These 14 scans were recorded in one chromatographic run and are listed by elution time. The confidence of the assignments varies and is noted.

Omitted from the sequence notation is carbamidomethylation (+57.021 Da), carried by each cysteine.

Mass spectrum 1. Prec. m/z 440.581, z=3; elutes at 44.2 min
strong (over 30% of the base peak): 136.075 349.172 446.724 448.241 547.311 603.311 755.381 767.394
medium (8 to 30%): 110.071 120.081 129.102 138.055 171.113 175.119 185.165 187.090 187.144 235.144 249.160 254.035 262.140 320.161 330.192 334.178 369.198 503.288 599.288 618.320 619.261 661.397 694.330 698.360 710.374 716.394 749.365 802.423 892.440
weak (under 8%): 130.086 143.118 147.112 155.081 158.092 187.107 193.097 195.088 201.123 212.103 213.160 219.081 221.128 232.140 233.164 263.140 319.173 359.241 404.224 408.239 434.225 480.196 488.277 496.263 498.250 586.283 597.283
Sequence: VLTIHGVTEHGR selected as M+1
Confidence: almost certain, 99%
Molecular formula: C57H95N19O17
Neutral mass: 1318.721 Da (M+1 peak)
Annotation:
mz,ion
446.724,y8(2+)
755.381,y7
175.119,y1
110.071,imm H
185.165,a2
599.288,y5
892.440,y8
369.198,y3
698.360,y6
232.140,y2
158.092,y1-NH3
213.160,b2

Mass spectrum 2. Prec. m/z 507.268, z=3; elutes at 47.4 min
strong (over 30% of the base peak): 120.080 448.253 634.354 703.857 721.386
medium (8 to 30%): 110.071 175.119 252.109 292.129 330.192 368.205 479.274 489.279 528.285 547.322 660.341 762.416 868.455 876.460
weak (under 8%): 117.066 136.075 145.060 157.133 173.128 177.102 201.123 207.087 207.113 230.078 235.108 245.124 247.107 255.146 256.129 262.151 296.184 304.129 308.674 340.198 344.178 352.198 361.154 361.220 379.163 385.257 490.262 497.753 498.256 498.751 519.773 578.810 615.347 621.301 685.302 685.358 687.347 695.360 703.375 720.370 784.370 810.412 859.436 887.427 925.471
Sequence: ISYTPQQEELRR
Confidence: more likely than not, 80%
Close rivals: another sequence or form (less likely, 20%)
Neutral mass: 1518.782 Da
Annotation:
mz,ion
703.857,y11(2+)
528.285,y8(2+)
660.341,y10(2+)
175.119,y1
578.810,y9(2+)
136.075,imm Y
519.773,y8-NH3(2+)
685.358,y5-NH3
173.128,a2
201.123,b2

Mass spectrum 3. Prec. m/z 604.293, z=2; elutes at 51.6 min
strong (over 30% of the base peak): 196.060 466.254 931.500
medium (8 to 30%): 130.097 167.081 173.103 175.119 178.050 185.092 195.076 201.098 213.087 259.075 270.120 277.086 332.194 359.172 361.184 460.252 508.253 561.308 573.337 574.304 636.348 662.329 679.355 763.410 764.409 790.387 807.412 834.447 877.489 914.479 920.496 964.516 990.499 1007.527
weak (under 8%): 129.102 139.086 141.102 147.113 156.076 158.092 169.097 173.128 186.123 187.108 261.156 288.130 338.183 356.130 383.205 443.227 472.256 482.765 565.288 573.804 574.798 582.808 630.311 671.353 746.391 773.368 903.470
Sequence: EM(+15.99)PAW(+3.99)LQANK
Confidence: highly likely, 90%
Molecular formula: C52H82N14O17S
Neutral mass: 1206.571 Da
Annotation:
mz,ion
931.500,y8
466.254,y8(2+)
259.075,b2-H2O
359.172,int(PAW(+3.99))
763.410,y6
213.087,b2-CH4SO
834.447,y7
573.337,y5
277.086,b2
460.252,y4
914.479,y8-NH3
332.194,y3
746.391,y6-NH3
671.353,int(PAW(+3.99)LQA)
129.102,y1-H2O
472.256,int(PAW(+3.99)L)
443.227,y4-NH3
261.156,y2
356.130,b3-H2O
147.113,y1

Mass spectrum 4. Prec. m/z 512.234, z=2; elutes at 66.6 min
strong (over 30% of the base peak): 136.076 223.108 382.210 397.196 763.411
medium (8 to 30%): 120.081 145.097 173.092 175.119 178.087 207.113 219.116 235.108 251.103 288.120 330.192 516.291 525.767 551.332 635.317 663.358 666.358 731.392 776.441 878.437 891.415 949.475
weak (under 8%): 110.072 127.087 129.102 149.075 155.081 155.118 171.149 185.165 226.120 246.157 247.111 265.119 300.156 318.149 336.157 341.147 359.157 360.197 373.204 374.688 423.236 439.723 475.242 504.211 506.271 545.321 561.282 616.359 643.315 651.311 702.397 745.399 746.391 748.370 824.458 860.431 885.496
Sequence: MCDAWLAR selected as M+1
Confidence: highly likely, 90%
Molecular formula: C43H67N13O12S2
Neutral mass: 1022.453 Da (M+1 peak)
Annotation:
mz,ion
731.392,y6
175.119,y1
891.415,y7
616.359,y5
545.321,y4
246.157,y2

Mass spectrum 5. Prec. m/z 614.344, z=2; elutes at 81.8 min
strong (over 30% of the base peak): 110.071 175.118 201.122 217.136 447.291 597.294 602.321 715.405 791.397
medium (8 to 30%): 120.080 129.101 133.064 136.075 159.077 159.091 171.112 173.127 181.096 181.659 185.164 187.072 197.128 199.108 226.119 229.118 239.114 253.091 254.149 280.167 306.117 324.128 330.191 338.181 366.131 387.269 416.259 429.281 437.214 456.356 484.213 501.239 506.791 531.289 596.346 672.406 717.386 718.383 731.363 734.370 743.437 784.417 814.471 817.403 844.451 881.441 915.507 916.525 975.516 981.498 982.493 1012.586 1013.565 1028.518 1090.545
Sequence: VDPTVLADAVAR selected as M+1
Confidence: almost certain, 99%
Molecular formula: C53H91N15O18
Neutral mass: 1226.673 Da (M+1 peak)
Annotation:
mz,ion
175.118,y1
715.405,y7
602.321,y6
814.471,y8
416.259,y4
531.289,y5
506.791,y10(2+)
1012.586,y10

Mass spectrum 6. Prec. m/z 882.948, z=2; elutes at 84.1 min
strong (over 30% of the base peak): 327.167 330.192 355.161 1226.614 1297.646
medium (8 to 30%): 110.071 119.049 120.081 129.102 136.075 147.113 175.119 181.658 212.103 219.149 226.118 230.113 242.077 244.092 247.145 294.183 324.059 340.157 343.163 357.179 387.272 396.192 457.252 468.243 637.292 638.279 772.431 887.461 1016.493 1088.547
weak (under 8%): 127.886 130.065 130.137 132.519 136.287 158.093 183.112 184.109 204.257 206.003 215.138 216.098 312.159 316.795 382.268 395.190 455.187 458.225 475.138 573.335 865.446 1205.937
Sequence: SN(-17.03)GLIAPNQDAQADVLR
Confidence: more likely than not, 70%
Close rivals: another sequence or form (less likely, 30%)
Neutral mass: 1763.881 Da
Annotation:
mz,ion
1226.614,y11
355.161,b4
1297.646,y12
327.167,a4
772.431,y7
175.119,y1
468.243,b5
387.272,y3
242.077,b3
887.461,y8
573.335,y5
455.187,int(PNQD)
158.093,y1-NH3

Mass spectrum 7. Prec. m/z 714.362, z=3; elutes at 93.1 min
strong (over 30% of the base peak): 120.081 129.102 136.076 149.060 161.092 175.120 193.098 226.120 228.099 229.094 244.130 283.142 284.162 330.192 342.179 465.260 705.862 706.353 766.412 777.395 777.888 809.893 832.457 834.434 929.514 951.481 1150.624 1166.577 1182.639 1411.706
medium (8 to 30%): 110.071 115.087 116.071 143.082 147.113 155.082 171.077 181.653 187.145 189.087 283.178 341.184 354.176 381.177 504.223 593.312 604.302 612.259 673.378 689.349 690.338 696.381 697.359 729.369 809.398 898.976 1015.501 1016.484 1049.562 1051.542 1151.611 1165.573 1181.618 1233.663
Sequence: NNLFGGDLQGGSTITQQYVK selected as M+1
Confidence: highly likely, 85%
Close rivals: another sequence or form (less likely, 15%)
Molecular formula: C93H146N26O32
Neutral mass: 2140.064 Da (M+1 peak)
Annotation:
mz,ion
136.076,imm Y
342.179,b3
229.094,b2
766.412,y6
120.081,imm F
129.102,y1-H2O
147.113,y1
1181.618,y11
1049.562,y9-H2O
1016.484,b10

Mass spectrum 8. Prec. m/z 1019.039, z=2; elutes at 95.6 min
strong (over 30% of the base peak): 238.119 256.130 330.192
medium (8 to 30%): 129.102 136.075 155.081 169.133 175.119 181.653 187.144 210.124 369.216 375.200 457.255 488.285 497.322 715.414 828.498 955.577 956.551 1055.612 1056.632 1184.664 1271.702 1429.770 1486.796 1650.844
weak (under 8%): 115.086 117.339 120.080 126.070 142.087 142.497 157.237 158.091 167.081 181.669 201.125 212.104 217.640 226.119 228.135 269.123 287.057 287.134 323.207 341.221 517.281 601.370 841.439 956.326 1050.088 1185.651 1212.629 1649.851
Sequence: ATTIYGGTSEVQLNIIAER selected as M+1
Confidence: almost certain, 99%
Molecular formula: C88H146N24O31
Neutral mass: 2036.063 Da (M+1 peak)
Annotation:
mz,ion
256.130,b3-H2O
175.119,y1
956.551,y8
1486.796,y14
1271.702,y11
136.075,imm Y
1055.612,y9
488.285,y4
155.081,b2-H2O
828.498,y7
369.216,b4-H2O
715.414,y6
375.200,y3
1650.844,y15 M+1
1429.770,y13
1184.664,y10
1649.851,y15
228.135,int(VQ)
341.221,int(VQL)
601.370,y5
287.134,y2-NH3
158.091,y1-NH3

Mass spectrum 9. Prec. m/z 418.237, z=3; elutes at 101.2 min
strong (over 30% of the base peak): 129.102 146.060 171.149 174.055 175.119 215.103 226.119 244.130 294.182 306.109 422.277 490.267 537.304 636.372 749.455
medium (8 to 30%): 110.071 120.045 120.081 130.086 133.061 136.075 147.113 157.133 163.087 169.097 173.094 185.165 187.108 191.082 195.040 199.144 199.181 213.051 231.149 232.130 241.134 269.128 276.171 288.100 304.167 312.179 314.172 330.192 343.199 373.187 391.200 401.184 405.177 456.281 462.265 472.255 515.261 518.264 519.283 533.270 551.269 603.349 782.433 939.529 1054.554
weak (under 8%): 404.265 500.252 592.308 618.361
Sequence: VVDW(+3.99)LVDKFK
Confidence: highly likely, 90%
Molecular formula: C60H93N13O16
Neutral mass: 1251.689 Da
Annotation:
mz,ion
171.149,a2
636.372,y5
749.455,y6
129.102,y1-H2O
537.304,y4
294.182,y2
422.277,y3
490.267,int(VDKF)
199.144,b2
120.081,imm F
276.171,y2-H2O
147.113,y1
391.200,int(DKF)
1054.554,y8
130.086,y1-NH3
405.177,int(VDW(+3.99))
343.199,int(VDK)
314.172,b3
939.529,y7
518.264,int(VDW(+3.99)L)
456.281,int(LVDK)
618.361,y5-H2O
404.265,y3-H2O

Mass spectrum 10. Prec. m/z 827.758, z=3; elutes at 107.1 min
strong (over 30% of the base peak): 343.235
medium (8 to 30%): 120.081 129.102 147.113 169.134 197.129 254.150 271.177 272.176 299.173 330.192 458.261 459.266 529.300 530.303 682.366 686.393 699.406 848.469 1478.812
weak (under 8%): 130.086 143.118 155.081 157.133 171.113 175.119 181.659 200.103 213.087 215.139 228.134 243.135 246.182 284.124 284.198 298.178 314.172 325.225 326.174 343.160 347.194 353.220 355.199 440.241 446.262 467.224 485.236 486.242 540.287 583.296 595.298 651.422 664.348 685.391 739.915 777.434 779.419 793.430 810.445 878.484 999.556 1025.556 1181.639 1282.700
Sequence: LPDIYIAM(+15.99)GQTAENVAIMTGISR selected as M+1
Confidence: about even, 60%
Close rivals: another sequence or form (about even, 40%)
Neutral mass: 2480.252 Da (M+1 peak)
Annotation:
mz,ion
848.469,y8
664.348,y6
326.174,b3
777.434,y7
175.119,y1
298.178,a3

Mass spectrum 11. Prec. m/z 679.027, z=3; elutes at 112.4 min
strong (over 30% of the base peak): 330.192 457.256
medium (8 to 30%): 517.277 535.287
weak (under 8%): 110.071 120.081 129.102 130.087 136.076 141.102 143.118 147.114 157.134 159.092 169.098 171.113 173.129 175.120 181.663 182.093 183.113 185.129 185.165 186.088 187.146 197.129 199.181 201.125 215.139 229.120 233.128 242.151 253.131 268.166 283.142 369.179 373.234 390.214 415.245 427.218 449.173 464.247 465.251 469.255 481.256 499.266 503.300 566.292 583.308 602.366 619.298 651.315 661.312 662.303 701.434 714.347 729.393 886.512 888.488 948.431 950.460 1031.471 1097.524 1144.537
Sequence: LGSELTMTDTVGQVVLGWK selected as M+1
Confidence: highly likely, 90%
Molecular formula: C90H148N22O29S
Neutral mass: 2034.059 Da (M+1 peak)
Annotation:
mz,ion
886.512,y8
143.118,a2
147.114,y1
602.366,y5
503.300,y4
129.102,y1-H2O
171.113,b2
390.214,y3
701.434,y6
130.087,y1-NH3
583.308,b6-H2O
1031.471,b10-H2O
415.245,y7(2+)
369.179,b4-H2O
159.092,imm W
948.431,b9
714.347,b7-H2O

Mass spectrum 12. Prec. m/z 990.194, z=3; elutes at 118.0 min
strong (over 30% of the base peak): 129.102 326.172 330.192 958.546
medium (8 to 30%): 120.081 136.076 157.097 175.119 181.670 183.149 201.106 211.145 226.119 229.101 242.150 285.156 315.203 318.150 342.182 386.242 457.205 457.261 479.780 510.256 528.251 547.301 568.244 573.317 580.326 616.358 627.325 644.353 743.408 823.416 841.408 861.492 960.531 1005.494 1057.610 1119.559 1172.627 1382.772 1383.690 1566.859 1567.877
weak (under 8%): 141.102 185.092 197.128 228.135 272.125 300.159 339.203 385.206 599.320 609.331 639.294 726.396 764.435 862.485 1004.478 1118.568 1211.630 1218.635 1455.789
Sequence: GVQPMLDAVVDYLPSPLDVPPAIGHAPAK selected as M+1
Confidence: highly likely, 90%
Molecular formula: C136H215N33O39S
Neutral mass: 2967.560 Da (M+1 peak)
Annotation:
mz,ion
958.546,y10
129.102,a2
326.172,int(PLD)
136.076,imm Y
510.256,int(PSPLD)
528.251,int(PMLDA)
315.203,y3
1383.690,b13-H2O
157.097,b2
479.780,y10(2+)
1057.610,y11
580.326,y6
861.492,y9
1172.627,y12
1382.772,y14
386.242,y4
547.301,int(PAIGHA)
285.156,b3
573.317,int(PPAIGH)
342.182,int(PML)
1566.859,y16
242.150,int(AIG)
764.435,y8
1455.789,y28(2+)
339.203,int(PAIG)
726.396,y15-H2O(2+)
385.206,int(DAVV)

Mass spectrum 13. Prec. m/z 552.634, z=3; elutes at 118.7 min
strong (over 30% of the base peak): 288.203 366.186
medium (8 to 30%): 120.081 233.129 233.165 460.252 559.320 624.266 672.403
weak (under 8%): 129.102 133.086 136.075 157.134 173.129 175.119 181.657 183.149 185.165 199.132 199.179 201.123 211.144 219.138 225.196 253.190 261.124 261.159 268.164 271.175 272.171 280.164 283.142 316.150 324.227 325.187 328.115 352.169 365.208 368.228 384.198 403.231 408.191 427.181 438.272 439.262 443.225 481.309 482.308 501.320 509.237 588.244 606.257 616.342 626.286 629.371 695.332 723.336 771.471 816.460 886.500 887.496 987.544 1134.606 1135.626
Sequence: FLPYFTDVIVGDLR selected as M+1
Confidence: almost certain, 99%
Molecular formula: C80H119N17O21
Neutral mass: 1654.880 Da (M+1 peak)
Annotation:
mz,ion
288.203,y2
559.320,y5
460.252,y4
120.081,imm F
624.266,int(PYFTD)
233.165,a2
672.403,y6
723.336,int(PYFTDV)
175.119,y1
408.191,int(PYF)
1134.606,y10
887.496,y8 M+1
136.075,imm Y
261.159,b2
509.237,int(PYFT)
987.544,y9
280.164,y5(2+)
771.471,y7
886.500,y8
443.225,y4-NH3
271.175,y2-NH3
316.150,int(TDV)
403.231,y3

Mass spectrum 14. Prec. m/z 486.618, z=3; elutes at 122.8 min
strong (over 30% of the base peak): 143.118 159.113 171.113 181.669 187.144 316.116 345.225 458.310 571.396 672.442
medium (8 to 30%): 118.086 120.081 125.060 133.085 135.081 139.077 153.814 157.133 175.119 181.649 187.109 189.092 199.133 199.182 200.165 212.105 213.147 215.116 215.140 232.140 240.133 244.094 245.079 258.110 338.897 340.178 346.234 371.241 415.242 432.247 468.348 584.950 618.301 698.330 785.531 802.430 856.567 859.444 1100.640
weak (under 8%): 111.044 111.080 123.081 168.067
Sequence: GLSVDEAITLLLGR selected as M+1
Confidence: almost certain, 99%
Molecular formula: C64H113N17O21
Neutral mass: 1456.832 Da (M+1 peak)
Annotation:
mz,ion
672.442,y6
458.310,y4
143.118,a2
345.225,y3
571.396,y5
316.116,int(DEA)
187.144,int(IT-CO)
171.113,b2
159.113,int(SV-CO)
175.119,y1
785.531,y7
215.140,int(IT)
232.140,y2
1100.640,y10
245.079,int(DE)
240.133,b3-H2O
856.567,y8
215.116,y2-NH3
187.109,int(SV)

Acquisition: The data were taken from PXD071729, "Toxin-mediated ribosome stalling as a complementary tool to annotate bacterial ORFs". Organism: Mycobacterium tuberculosis H37Rv. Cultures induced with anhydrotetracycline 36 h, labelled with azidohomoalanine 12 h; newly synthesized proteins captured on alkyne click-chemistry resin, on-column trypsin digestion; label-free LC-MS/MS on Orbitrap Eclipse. The protease used was trypsin. For these measurements the instrument was Orbitrap Eclipse.